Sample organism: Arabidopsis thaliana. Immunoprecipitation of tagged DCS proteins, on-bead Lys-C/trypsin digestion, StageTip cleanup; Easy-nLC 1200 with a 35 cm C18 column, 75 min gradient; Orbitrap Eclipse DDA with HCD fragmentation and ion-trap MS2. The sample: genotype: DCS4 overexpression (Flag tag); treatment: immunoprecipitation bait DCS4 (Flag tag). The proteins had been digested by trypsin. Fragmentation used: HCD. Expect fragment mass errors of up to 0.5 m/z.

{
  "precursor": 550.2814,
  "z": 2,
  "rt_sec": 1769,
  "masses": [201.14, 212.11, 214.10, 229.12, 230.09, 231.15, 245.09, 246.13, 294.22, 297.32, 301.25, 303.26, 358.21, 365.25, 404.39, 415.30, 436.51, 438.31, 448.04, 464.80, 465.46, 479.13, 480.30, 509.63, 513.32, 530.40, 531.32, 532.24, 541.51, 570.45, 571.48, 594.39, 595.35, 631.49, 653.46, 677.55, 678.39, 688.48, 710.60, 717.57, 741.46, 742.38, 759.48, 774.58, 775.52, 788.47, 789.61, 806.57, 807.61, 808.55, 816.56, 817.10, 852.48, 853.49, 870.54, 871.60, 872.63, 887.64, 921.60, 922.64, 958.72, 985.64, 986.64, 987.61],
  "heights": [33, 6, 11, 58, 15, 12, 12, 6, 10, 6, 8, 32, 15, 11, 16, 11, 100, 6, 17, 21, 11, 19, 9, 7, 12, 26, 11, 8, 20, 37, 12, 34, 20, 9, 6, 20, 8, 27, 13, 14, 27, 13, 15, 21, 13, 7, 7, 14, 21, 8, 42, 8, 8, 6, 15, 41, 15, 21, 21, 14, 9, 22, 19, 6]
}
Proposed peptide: GGGGPGM(ox)GPIGVK (prob. 0.99)
Monoisotopic mass: 1098.5492 Da; Explained intensity: 43%; Observed mass: 1098.548 Da
Assignments:
303.26,y3 +GVK
513.32,y5 +PI
570.45,y6 +G
717.57,y7 +M(ox)
774.58,y8 +G
871.60,y9 +P
436.51,y9++
985.64,y11 +GG
229.12,b4
530.40,b7 +PGM(ox)
212.11,b4-NH3
365.25,b6-H2O
201.14,a4
541.51,p-H2O++
531.32,b7 isotope
571.48,y6 isotope
775.52,y8 isotope
872.63,y9 isotope